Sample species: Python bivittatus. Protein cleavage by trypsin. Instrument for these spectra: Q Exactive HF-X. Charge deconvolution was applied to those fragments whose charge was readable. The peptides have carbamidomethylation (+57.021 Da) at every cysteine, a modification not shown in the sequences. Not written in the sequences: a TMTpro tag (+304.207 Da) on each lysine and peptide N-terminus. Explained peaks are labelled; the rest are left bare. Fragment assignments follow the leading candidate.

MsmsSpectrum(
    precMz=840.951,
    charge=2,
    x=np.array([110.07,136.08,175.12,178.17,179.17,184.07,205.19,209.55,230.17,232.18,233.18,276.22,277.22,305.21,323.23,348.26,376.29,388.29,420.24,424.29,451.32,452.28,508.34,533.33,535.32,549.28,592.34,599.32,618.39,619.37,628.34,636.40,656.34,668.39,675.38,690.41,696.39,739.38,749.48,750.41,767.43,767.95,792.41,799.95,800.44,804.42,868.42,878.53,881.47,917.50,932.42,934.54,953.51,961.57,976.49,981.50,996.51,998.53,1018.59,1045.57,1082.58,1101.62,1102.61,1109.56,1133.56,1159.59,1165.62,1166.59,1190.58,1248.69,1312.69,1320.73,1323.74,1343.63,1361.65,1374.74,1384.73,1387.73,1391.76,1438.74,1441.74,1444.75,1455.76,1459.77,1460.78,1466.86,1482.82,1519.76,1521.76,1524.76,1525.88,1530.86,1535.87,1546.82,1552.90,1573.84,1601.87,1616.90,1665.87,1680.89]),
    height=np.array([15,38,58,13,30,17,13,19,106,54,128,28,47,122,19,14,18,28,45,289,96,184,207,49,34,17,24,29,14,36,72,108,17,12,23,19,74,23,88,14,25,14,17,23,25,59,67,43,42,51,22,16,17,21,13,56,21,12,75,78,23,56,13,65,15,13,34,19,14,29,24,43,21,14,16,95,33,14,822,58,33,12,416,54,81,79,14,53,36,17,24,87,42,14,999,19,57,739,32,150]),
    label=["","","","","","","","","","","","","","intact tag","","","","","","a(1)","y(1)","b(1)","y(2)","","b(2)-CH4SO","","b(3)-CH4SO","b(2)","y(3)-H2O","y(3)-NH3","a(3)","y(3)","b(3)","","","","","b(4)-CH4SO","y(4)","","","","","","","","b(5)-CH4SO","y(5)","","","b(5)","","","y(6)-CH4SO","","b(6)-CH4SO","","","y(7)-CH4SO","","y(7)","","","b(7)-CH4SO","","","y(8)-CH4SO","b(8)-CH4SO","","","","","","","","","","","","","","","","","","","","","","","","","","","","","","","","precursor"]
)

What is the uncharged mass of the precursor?
Result 1679.887 Da; calc: (m/z − 1.00728) × 2.

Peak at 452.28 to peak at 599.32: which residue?
The residue matching the gap of 147.04 is methionine (M) with oxidation, residue mass 147.04.

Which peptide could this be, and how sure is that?
FM[Oxidation]GM[Oxidation]ELQGK
Assignment confidence: 99%